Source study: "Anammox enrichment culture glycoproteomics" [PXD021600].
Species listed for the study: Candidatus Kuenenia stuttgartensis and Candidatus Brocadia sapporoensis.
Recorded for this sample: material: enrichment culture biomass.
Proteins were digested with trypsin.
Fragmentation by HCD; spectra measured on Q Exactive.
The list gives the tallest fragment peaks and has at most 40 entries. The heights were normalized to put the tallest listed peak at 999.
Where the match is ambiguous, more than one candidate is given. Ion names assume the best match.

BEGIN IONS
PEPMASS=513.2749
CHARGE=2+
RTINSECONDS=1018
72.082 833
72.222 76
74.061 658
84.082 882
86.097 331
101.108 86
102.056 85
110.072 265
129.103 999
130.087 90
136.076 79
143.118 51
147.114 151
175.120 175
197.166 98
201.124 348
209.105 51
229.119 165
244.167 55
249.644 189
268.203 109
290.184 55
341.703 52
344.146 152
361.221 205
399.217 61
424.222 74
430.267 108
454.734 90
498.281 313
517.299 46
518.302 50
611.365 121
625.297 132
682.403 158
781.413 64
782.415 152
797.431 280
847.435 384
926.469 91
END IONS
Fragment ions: 290.18 -> y(2) +TR(me), 361.22 -> y(3) +A, 498.28 -> y(4) +H, 249.64 -> y(4)++, 611.37 -> y(5) +L, 682.40 -> y(6) +A, 341.70 -> y(6)++, 797.43 -> y(7) +D, 399.22 -> y(7)++, 926.47 -> y(8) +E, 229.12 -> b(2) +VE, 344.15 -> b(3) +D, 454.73 -> y(8)-H2O++, 201.12 -> a(2), 209.11 -> internal-HA, 72.08 -> Imm-V, 74.06 -> Imm-T, 86.10 -> Imm-L/I, 102.06 -> Imm-E, 110.07 -> Imm-H
Assignment: VEDALHATR(me) (long shot, 35%); none of these (likely, 65%)